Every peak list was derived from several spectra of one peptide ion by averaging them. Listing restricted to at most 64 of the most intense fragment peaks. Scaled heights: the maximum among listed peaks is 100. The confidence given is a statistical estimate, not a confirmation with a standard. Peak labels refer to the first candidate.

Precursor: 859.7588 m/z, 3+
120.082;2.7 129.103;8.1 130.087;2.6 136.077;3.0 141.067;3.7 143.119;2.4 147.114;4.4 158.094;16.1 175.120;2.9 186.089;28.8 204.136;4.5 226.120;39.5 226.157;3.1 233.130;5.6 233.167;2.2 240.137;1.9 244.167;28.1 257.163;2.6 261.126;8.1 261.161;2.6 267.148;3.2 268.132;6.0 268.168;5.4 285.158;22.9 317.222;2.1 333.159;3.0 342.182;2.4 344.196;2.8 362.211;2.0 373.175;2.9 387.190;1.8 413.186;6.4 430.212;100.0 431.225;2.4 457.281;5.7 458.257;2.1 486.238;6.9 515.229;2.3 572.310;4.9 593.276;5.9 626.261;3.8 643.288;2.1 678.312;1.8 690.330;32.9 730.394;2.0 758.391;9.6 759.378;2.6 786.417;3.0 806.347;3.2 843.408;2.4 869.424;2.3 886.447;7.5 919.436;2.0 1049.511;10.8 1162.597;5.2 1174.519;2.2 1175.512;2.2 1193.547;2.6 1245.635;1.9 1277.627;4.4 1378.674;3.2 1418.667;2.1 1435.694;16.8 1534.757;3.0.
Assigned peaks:
129.103	y1-18
130.087	y1-17
136.077	Y immonium
147.114	y1
226.157	y2-18
244.167	y2
373.175	internal-VGTD
387.190	internal-GTDL
457.281	y4
515.229	internal-WDNV
572.310	y5
758.391	y6
759.378	y13-17(2+)
869.424	y7-17
886.447	y7
1049.511	y8
1162.597	y9
1277.627	y10
1378.674	y11
1418.667	y12-17
1435.694	y12
1534.757	y13
Sequence: E[Glu->pyro-Glu]AGYVAVGKN[Deamidated]AVGTDLYQWDNVPK, confident
Molecular formula: C117H173N29O37
Calculated mass: 2576.2547 Da
Order not fixed by the main ion series: E1-A11, N21-V22

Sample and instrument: Species sampled: Escherichia coli. The data were collected using HCD fragmentation.